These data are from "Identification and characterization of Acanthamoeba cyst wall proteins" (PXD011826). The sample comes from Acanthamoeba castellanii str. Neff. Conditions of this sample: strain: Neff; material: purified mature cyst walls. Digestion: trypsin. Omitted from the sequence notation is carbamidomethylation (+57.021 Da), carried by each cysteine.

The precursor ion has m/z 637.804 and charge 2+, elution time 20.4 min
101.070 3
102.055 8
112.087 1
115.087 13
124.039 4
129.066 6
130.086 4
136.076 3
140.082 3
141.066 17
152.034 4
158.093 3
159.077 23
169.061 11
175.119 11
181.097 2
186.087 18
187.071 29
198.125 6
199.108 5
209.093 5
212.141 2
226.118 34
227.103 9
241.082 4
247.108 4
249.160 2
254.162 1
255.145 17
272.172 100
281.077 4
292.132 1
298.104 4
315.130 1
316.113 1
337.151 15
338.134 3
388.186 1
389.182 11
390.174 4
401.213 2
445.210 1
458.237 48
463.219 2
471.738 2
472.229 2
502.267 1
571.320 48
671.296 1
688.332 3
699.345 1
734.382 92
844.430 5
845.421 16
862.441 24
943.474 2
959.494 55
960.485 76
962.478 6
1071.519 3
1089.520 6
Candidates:
#1 GEEPQYLGEPR, 0.99
Elemental formula: C55H83N15O20; Theoretical neutral mass: 1273.5939 Da; Explained intensity: 74%; Bonds covered: 9 of 10; Residues the ladder does not order: G1-E2
Ions assigned:
101.070  imm. Q
102.055  imm. E
112.087  imm. R-NH3
136.076  imm. Y
158.093  y1-NH3
159.077  a2
169.061  b2-H2O
175.119  y1
187.071  b2
198.125  int. PQ-CO
199.108  int. EP-CO
209.093  int. EP-H2O
226.118  int. PQ
227.103  int. EP
254.162  y2-H2O
255.145  y2-NH3
272.172  y2
298.104  b3-H2O
316.113  b3
389.182  int. PQY
401.213  y3
458.237  y4
463.219  int. YLGE
471.738  y8-NH3^2
502.267  int. PQYL
571.320  y5
688.332  int. PQYLGE
734.382  y6
844.430  y7-H2O
845.421  y7-NH3
862.441  y7
959.494  y8
1071.519  y9-NH3